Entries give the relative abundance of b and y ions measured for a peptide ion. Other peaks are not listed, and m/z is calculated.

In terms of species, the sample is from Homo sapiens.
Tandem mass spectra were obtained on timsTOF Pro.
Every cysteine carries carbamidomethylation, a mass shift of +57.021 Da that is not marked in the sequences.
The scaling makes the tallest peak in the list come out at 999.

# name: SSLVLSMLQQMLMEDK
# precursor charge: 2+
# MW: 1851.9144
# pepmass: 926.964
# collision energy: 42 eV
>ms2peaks
mz[288.155] = 836 [b3];
mz[387.224] = 599 [b4];
mz[391.182] = 436 [y3];
mz[500.308] = 999 [b5];
mz[522.223] = 772 [y4];
mz[766.347] = 754 [y6];
mz[894.406] = 536 [y7];
mz[959.523] = 445 [b9];
mz[1022.465] = 608 [y8];
mz[1135.549] = 863 [y9];
mz[1218.622] = 400 [b11];
mz[1266.589] = 636 [y10];
mz[1353.621] = 481 [y11];
mz[1462.747] = 200 [b13];
mz[1466.705] = 490 [y12]

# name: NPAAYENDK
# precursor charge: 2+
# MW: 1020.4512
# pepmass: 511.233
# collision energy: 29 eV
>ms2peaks
mz[212.103] = 186 [b2];
mz[376.183] = 672 [y3];
mz[505.225] = 911 [y4];
mz[668.289] = 628 [y5];
mz[739.326] = 999 [y6];
mz[810.363] = 345 [y7];
mz[907.416] = 752 [y8]

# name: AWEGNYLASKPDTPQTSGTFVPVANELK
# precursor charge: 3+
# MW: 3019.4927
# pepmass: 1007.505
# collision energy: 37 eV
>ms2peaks
mz[258.124] = 879 [b2];
mz[387.166] = 529 [b3];
mz[503.282] = 261 [y4];
mz[558.231] = 231 [b5];
mz[721.294] = 567 [b6];
mz[770.441] = 865 [y7];
mz[794.422] = 559 [y15(2+)];
mz[834.378] = 969 [b7];
mz[844.946] = 805 [y16(2+)];
mz[869.509] = 470 [y8];
mz[905.415] = 365 [b8];
mz[923.934] = 649 [b17(2+)];
mz[950.986] = 97 [y18(2+)];
mz[992.447] = 380 [b9];
mz[1002.969] = 559 [b19(2+)];
mz[1015.034] = 671 [y19(2+)];
mz[1016.578] = 485 [y9];
mz[1058.550] = 447 [y20(2+)];
mz[1094.068] = 858 [y21(2+)];
mz[1126.037] = 611 [b21(2+)];
mz[1150.610] = 999 [y22(2+)];
mz[1174.647] = 358 [y11];
mz[1317.674] = 403 [y25(2+)];
mz[1362.726] = 388 [y13];
mz[1433.670] = 500 [b13]

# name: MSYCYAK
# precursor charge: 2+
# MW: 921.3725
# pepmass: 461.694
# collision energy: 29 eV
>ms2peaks
mz[218.150] = 497 [y2];
mz[381.213] = 350 [y3];
mz[541.244] = 765 [y4];
mz[704.307] = 311 [y5];
mz[791.339] = 999 [y6]

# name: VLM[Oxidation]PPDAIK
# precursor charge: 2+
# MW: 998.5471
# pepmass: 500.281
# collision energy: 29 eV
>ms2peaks
mz[260.197] = 620 [y2];
mz[446.261] = 959 [y4];
mz[543.314] = 999 [y5];
mz[740.365] = 556 [b7];
mz[787.402] = 596 [y7]

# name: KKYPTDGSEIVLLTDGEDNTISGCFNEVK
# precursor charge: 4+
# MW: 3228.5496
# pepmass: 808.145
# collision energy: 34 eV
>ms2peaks
mz[398.687] = 444 [y6(2+)];
mz[420.261] = 324 [b3];
mz[470.713] = 973 [y8(2+)];
mz[489.267] = 423 [y4];
mz[503.746] = 435 [b9(2+)];
mz[560.288] = 474 [b10(2+)];
mz[609.822] = 440 [b11(2+)];
mz[618.361] = 478 [b5];
mz[636.335] = 312 [y5];
mz[666.364] = 999 [b12(2+)];
mz[722.906] = 555 [b13(2+)];
mz[733.388] = 154 [b6];
mz[773.430] = 414 [b14(2+)];
mz[785.346] = 427 [y14(2+)];
mz[790.409] = 397 [b7];
mz[796.366] = 751 [y6];
mz[830.943] = 295 [b15(2+)];
mz[853.387] = 406 [y7];
mz[859.454] = 205 [b16(2+)];
mz[877.441] = 278 [b8];
mz[893.383] = 363 [y16(2+)];
mz[923.975] = 299 [b17(2+)];
mz[940.419] = 914 [y8];
mz[981.489] = 324 [b18(2+)];
mz[1006.484] = 239 [b9];
mz[1038.510] = 380 [b19(2+)];
mz[1053.503] = 260 [y9];
mz[1089.034] = 260 [b20(2+)];
mz[1119.568] = 380 [b10];
mz[1154.551] = 371 [y10];
mz[1217.603] = 341 [b23(2+)];
mz[1218.636] = 359 [b11];
mz[1331.721] = 38 [b12]

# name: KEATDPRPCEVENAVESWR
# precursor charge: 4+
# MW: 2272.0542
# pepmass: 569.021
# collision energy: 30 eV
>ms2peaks
mz[361.198] = 822 [y2];
mz[431.214] = 276 [y7(2+)];
mz[448.230] = 999 [y3];
mz[448.235] = 541 [b8(2+)];
mz[528.251] = 463 [b9(2+)];
mz[545.257] = 432 [b5];
mz[545.270] = 453 [y9(2+)];
mz[577.273] = 583 [y4];
mz[592.772] = 453 [b10(2+)];
mz[642.306] = 453 [b11(2+)];
mz[642.309] = 479 [b6];
mz[676.341] = 390 [y5];
mz[706.827] = 739 [b12(2+)];
mz[747.378] = 427 [y6];
mz[798.410] = 198 [b7];
mz[799.367] = 603 [b14(2+)];
mz[861.421] = 411 [y7];
mz[1412.647] = 187 [b12]

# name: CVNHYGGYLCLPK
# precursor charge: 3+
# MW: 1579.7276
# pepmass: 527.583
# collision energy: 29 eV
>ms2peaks
mz[357.250] = 414 [y3];
mz[374.149] = 369 [b3];
mz[397.217] = 517 [y6(2+)];
mz[476.193] = 601 [b8(2+)];
mz[517.280] = 437 [y4];
mz[731.293] = 307 [b6];
mz[788.314] = 528 [b7];
mz[850.449] = 585 [y7];
mz[907.471] = 397 [y8];
mz[951.378] = 216 [b8];
mz[1064.462] = 238 [b9];
mz[1070.534] = 999 [y9]

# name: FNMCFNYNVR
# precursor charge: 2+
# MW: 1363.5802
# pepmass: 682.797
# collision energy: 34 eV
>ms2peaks
mz[262.119] = 441 [b2];
mz[388.230] = 364 [y3];
mz[551.294] = 452 [y4];
mz[665.337] = 282 [y5];
mz[812.405] = 705 [y6];
mz[814.301] = 53 [b6];
mz[972.436] = 999 [y7];
mz[1103.476] = 206 [y8];
mz[1217.519] = 135 [y9]

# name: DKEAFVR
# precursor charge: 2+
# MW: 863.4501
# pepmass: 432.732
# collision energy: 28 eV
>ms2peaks
mz[274.187] = 345 [y2];
mz[373.172] = 310 [b3];
mz[421.256] = 60 [y3];
mz[492.293] = 964 [y4];
mz[621.336] = 999 [y5];
mz[690.346] = 410 [b6]

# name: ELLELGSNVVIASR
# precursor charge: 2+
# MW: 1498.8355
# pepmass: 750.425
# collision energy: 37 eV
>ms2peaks
mz[243.134] = 446 [b2];
mz[262.151] = 131 [y2];
mz[333.188] = 262 [y3];
mz[356.218] = 199 [b3];
mz[446.272] = 244 [y4];
mz[485.261] = 366 [b4];
mz[545.341] = 315 [y5];
mz[598.345] = 172 [b5];
mz[644.409] = 262 [y6];
mz[655.366] = 125 [b6];
mz[758.452] = 190 [y7];
mz[845.484] = 193 [y8];
mz[902.505] = 999 [y9];
mz[955.509] = 184 [b9];
mz[1015.589] = 449 [y10];
mz[1054.578] = 68 [b10];
mz[1144.632] = 184 [y11];
mz[1257.716] = 175 [y12]